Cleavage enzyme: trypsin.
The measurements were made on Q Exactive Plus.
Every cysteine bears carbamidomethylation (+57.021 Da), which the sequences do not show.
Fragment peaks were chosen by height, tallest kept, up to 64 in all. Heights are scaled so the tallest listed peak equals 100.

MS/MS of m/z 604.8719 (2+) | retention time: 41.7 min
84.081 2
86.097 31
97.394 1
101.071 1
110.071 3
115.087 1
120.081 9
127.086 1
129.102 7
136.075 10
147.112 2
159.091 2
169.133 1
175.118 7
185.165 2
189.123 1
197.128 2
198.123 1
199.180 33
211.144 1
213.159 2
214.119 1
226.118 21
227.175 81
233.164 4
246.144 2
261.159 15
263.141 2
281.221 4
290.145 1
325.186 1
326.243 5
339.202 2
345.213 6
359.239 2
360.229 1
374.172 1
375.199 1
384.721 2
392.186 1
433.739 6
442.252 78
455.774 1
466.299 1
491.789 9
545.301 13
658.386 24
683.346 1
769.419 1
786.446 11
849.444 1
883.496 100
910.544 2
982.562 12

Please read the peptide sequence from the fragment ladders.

The precursor is at m/z 604.8719, its charge is 2+, and its neutral mass is 1207.729 Da.

The y series is read from the C-terminus and starts from water plus a proton (19.018):
y1 175.118: +156.100 = R
y3 359.239: +184.121 = perhaps A + L/I (order unknown)
y 545.301: +186.062 = perhaps W, or A + D, or E + G (order unknown)
y 658.386: +113.085 = L/I
y 786.446: +128.060 = Q
y 883.496: +97.050 = P
y 982.562: +99.066 = V
From the end of the y ladder to the whole peptide (MH+): 226.17 = a gap consistent with L/I + L/I

b ions in order from the N-terminus, measured from a proton (1.007):
b2 227.175: +226.168 = a gap consistent with L/I + L/I
b3 326.243: +99.068 = V

The steps fix [226.168]VPQL[186.062][184.121]R, where a mass stands for residues that they leave open. I and L are not distinguished.

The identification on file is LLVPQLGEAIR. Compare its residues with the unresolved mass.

LL weighs 226.168, for the gap of 226.168.
GE weighs 186.064, for the gap of 186.062.
AI weighs 184.121, for the gap of 184.121.
Calculated mass 1207.729 Da; observed 1207.729 Da.

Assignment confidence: 99%
Ion assignments: {"y8": 883.496, "b2": 227.175, "y8^2": 442.252, "a2": 199.180, "imm(L/I)": 86.097, "y6": 658.386, "internal PQ": 226.118, "y5": 545.301, "y9": 982.562, "y7": 786.446, "y9^2": 491.789, "y1": 175.118, "y8-NH3^2": 433.739, "b3": 326.243, "internal PQL": 339.202, "internal VP": 197.128, "y7-H2O^2": 384.721, "internal LV": 213.159, "internal LV-CO": 185.165, "y3": 359.239, "internal PQ-CO": 198.123, "y7-NH3": 769.419, "imm(Q)": 101.071, "internal VPQ": 325.186, "internal VP-CO": 169.133}